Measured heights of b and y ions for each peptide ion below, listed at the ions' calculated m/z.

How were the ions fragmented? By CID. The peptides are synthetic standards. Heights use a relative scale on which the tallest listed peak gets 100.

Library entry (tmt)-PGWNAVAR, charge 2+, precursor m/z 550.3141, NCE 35
755.404 : 100% (b5);
854.472 : 98% (b6);
925.509 : 88% (b7);
684.367 : 51% (b4);
175.119 : 31% (y1);
773.405 : 31% (y7);
530.305 : 22% (y5);
716.384 : 18% (y6);
384.244 : 17% (b2);
570.324 : 16% (b3);
416.262 : 11% (y4);
345.224 : 7% (y3);
246.156 : 5% (y2);
327.223 : 1% (b1)

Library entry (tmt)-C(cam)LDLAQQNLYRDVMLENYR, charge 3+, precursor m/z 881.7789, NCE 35
1013.512 : 100% (y16(2+));
860.438 : 64% (b12(2+));
618.312 : 56% (b3);
802.433 : 34% (b5);
1096.556 : 32% (b16(2+));
975.492 : 30% (b14(2+));
924.461 : 29% (y7);
909.972 : 21% (b13(2+));
1153.577 : 21% (b17(2+));
825.392 : 19% (y6);
1071.026 : 19% (y17(2+));
1127.568 : 19% (y18(2+));
731.396 : 18% (b4);
930.492 : 16% (b6);
452.225 : 12% (y3);
1039.488 : 12% (y8);
956.970 : 11% (y15(2+));
390.201 : 10% (b1);
1032.034 : 10% (b15(2+));
857.422 : 9% (y13(2+));
694.352 : 8% (y5);
1235.109 : 8% (b18(2+));
793.393 : 6% (y12(2+));
503.285 : 5% (b2);
736.372 : 5% (y11(2+));
921.452 : 5% (y14(2+));
1058.550 : 5% (b7);
1172.593 : 5% (b8);
581.268 : 4% (y4);
1285.677 : 4% (b9);
338.182 : 2% (y2);
520.247 : 2% (y8(2+));
679.830 : 2% (y10(2+));
1604.842 : 2% (b11);
413.200 : 1% (y6(2+));
598.298 : 1% (y9(2+));
1448.740 : 1% (b10)

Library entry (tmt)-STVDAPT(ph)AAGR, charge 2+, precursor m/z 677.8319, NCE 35
632.345 : 100% (b4);
723.319 : 31% (y7);
374.215 : 19% (y4);
703.382 : 11% (b5);
517.318 : 5% (b3);
652.281 : 5% (y6);
303.178 : 4% (y3);
555.229 : 4% (y5);
1123.523 : 3% (b9);
232.140 : 2% (y2);
317.202 : 2% (b1);
418.250 : 2% (b2);
838.345 : 2% (y8);
1180.545 : 2% (b10);
800.435 : 1% (b6);
937.414 : 1% (y9);
981.449 : 1% (b7);
1052.486 : 1% (b8)

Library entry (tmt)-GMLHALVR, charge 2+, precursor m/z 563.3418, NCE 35
370.210 : 100% (b5(2+));
531.316 : 75% (b3);
426.752 : 59% (b6(2+));
334.691 : 57% (b4(2+));
951.565 : 35% (b7);
852.496 : 30% (b6);
739.412 : 23% (b5);
476.286 : 22% (b7(2+));
668.375 : 18% (b4);
595.367 : 17% (y5);
175.119 : 15% (y1);
418.232 : 15% (b2);
708.452 : 13% (y6);
458.309 : 9% (y4);
287.192 : 6% (b1);
839.492 : 6% (y7);
274.187 : 3% (y2);
387.271 : 3% (y3);
420.250 : 2% (y7(2+))

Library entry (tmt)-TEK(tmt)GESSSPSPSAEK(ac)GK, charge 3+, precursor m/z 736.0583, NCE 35
916.968 : 100% (b14(2+));
632.843 : 72% (b8(2+));
724.885 : 42% (b10(2+));
1030.531 : 34% (b16(2+));
852.446 : 33% (b13(2+));
942.489 : 32% (y9);
502.295 : 30% (b5(2+));
817.518 : 30% (b3);
374.240 : 27% (y3);
1002.020 : 24% (b15(2+));
758.404 : 21% (y7);
695.328 : 17% (y14(2+));
589.327 : 16% (b7(2+));
503.282 : 13% (y4);
574.320 : 13% (y5);
661.352 : 12% (y6);
681.369 : 12% (b9(2+));
545.811 : 11% (b6(2+));
873.957 : 11% (y15(2+));
1003.582 : 11% (b5);
1203.585 : 9% (y12);
1264.678 : 9% (b8);
874.540 : 8% (b4);
460.260 : 7% (b2);
845.436 : 7% (y8);
1029.521 : 7% (y10);
437.774 : 5% (b4(2+));
471.748 : 5% (y9(2+));
558.780 : 5% (y11(2+));
773.412 : 5% (b11(2+));
938.479 : 5% (y16(2+));
379.706 : 4% (y7(2+));
515.264 : 4% (y10(2+));
602.296 : 4% (y12(2+));
666.818 : 4% (y13(2+));
1116.553 : 4% (y11);
1177.646 : 4% (b7);
1448.763 : 4% (b10);
331.218 : 3% (b1);
423.222 : 3% (y8(2+));
409.263 : 2% (b3(2+));
1090.615 : 2% (b6)

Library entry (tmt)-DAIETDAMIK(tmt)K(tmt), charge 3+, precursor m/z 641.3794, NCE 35
524.851 : 100% (y5(2+));
874.436 : 44% (b6);
789.470 : 15% (y10(2+));
846.618 : 11% (y3);
773.931 : 10% (b10(2+));
632.889 : 9% (y7(2+));
753.952 : 8% (y9(2+));
345.197 : 7% (b1);
376.276 : 7% (y1);
658.361 : 7% (b4);
733.534 : 7% (y2);
489.333 : 6% (y4(2+));
529.318 : 6% (b3);
416.234 : 5% (b2);
423.812 : 5% (y3(2+));
697.410 : 5% (y8(2+));
945.473 : 4% (b7);
367.270 : 2% (y2(2+));
582.365 : 2% (y6(2+));
759.409 : 2% (b5);
1076.513 : 2% (b8);
977.658 : 1% (y4);
1189.597 : 1% (b9)